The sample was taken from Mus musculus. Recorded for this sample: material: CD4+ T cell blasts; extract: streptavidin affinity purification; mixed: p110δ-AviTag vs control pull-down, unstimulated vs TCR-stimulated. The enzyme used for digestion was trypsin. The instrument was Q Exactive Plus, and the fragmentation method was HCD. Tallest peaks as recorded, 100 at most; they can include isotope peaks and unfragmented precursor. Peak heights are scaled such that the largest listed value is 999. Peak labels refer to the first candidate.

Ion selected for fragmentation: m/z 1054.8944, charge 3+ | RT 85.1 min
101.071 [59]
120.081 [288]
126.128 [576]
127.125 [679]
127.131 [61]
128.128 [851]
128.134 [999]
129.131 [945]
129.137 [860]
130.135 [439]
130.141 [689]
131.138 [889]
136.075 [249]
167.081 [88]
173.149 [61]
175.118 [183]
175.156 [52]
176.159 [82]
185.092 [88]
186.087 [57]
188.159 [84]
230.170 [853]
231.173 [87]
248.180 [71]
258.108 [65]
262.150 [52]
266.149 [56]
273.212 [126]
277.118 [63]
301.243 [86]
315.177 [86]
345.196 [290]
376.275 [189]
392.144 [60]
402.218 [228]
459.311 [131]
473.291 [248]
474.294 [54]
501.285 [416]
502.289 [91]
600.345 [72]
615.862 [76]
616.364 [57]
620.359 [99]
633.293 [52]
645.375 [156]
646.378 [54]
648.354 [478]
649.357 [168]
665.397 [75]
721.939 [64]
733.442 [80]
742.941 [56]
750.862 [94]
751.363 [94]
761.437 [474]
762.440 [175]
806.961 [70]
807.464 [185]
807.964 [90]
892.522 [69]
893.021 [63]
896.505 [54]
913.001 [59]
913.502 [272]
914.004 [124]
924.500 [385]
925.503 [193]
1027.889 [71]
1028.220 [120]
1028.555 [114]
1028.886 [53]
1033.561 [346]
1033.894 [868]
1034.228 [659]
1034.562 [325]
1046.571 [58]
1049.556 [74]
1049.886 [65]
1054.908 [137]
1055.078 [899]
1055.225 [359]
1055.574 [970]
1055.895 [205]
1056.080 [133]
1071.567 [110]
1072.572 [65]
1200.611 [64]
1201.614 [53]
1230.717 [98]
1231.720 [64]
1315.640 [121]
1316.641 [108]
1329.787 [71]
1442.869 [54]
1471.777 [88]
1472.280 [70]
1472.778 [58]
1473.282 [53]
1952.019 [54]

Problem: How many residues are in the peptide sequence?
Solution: Its length is 22 residues.

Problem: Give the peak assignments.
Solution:
y1	376.275
b1	345.196
b2	402.218
b3	501.285
b4	648.354
b5	761.437
b6	924.500
b7	1071.567
b8	1200.611
b9	1315.640
y2-CH4SO	459.311
y4-CH4SO	645.375
y7-CH4SO	1230.717
y8-CH4SO	1329.787
y9-CH4SO	1442.869
a3	473.291
a4	620.359
a5	733.442
a6	896.505
precursor-CH4SO(3+)	1033.561
internal FED	392.144
imm. F	120.081
imm. Y	136.075
tag ion	230.170
reporter	126.128
reporter	127.125
reporter	127.131
reporter	128.128
reporter	128.134
reporter	129.131
reporter	129.137
reporter	130.135
reporter	130.141
reporter	131.138
tag ion 13C	231.173
a3 13C	474.294
b3 13C	502.289
y4-CH4SO 13C	646.378
b4 13C	649.357
b5 13C	762.440
b6 13C	925.503
precursor-CH4SO(3+) 13C	1033.894
precursor-CH4SO(3+) 13C2	1034.228
precursor-CH4SO(3+) 13C3	1034.562
b7 13C	1072.572
b8 13C	1201.614
y7-CH4SO 13C	1231.720
b9 13C	1316.641

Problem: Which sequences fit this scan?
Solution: (+229.16)-DGVFLYFEDNAGVIVNNK(+229.16)GEM(+15.99)K(+229.16), probability 0.99

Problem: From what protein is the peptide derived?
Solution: Large ribosomal subunit protein uL14 (Rpl23, P62830), residues 92 to 113.

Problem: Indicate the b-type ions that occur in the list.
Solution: b1, b2, b3, b4, b5, b6, b7, b8 and b9.

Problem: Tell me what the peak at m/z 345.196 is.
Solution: It is b1 at m/z 345.196: the first residue (D), charge 1+.

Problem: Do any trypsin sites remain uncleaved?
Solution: Missed after K18; count 1.